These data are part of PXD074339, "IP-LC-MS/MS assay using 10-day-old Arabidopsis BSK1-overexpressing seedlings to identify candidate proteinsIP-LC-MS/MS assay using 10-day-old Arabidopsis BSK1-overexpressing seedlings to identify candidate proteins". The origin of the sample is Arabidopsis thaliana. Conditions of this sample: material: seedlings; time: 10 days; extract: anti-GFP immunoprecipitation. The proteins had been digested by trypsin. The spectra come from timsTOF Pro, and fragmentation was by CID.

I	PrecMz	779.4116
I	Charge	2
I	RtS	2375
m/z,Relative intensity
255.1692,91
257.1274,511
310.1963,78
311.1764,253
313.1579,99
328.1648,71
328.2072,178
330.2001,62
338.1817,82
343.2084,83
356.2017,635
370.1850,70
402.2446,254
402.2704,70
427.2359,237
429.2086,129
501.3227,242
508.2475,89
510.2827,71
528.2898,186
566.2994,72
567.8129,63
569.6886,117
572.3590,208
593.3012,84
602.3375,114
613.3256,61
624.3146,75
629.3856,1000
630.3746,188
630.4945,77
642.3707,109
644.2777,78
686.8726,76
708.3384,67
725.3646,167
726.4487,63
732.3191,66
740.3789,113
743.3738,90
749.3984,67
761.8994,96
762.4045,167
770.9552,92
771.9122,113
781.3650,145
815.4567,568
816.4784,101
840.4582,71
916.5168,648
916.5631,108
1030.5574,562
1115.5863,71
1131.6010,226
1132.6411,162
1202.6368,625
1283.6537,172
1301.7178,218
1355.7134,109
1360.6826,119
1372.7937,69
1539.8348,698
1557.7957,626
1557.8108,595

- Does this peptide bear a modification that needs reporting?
  Nope.

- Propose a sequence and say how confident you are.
  1. ANAVATNTWGAVNLR: 99%

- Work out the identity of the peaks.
  629.3856,y6
916.5168,y8
356.2017,b4
1202.6368,y11
815.4567,y7
1030.5574,y9
257.1274,b3
402.2446,y3
501.3227,y4
427.2359,b5
1131.6010,y10
1301.7178,y12
572.3590,y5
528.2898,b6
725.3646,b8-H2O
1355.7134,y13-NH3
743.3738,b8
593.3012,y11-NH3^2
338.1817,b4-H2O
686.8726,y13^2
624.3146,b7-H2O
566.2994,y10^2